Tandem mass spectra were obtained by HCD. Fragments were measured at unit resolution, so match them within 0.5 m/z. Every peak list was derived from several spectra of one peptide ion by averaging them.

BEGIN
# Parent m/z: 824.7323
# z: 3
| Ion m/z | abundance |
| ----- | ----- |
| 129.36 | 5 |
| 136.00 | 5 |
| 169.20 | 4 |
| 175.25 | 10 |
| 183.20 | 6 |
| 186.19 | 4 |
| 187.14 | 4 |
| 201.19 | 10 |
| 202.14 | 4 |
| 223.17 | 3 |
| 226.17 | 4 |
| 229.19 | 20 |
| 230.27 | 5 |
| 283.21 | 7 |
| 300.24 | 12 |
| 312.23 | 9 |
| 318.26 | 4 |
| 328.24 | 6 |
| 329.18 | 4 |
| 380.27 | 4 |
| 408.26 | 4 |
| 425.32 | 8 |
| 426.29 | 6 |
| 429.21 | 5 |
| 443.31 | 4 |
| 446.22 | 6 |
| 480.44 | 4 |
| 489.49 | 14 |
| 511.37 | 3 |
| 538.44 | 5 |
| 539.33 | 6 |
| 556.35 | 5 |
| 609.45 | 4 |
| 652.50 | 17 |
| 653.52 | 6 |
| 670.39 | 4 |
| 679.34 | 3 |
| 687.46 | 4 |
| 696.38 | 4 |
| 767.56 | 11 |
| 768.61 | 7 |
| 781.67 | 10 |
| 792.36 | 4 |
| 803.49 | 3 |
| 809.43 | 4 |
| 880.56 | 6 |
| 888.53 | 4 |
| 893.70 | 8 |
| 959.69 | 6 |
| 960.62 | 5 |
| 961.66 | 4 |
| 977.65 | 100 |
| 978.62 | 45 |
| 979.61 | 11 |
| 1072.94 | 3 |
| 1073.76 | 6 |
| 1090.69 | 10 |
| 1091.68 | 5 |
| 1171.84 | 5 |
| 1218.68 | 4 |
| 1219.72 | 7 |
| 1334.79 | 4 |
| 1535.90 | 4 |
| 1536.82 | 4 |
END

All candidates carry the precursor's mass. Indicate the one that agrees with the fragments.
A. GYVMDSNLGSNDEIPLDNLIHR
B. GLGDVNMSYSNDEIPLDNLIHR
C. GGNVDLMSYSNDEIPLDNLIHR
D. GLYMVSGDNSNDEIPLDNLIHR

C. Matches (b and y ions) = 15 for A, 17 for B, 20 for C and 14 for D.

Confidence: 99%
Marked peaks: y_1 = 175.25, y_2 = 312.23, y_3 = 425.32, y_4 = 538.44, y_5 = 652.50, y_6 = 767.56, y_7 = 880.56, y_8 = 977.65, y_8²⁺ = 489.49, y_9 = 1090.69, y_10 = 1219.72, y_11 = 1334.79, y_13 = 1535.90, y_15²⁺ = 893.70, b_3 = 229.19, b_4 = 328.24, b_5 = 443.31, b_6 = 556.35, b_7 = 687.46, y_3-NH3 = 408.26, b_6-NH3 = 539.33, b_7-NH3 = 670.39, a_3 = 201.19, a_4 = 300.24, immonium Y = 136.00, y_5 isotope = 653.52, y_8 isotope = 978.62, y_9 isotope = 1091.68, y_13 isotope = 1536.82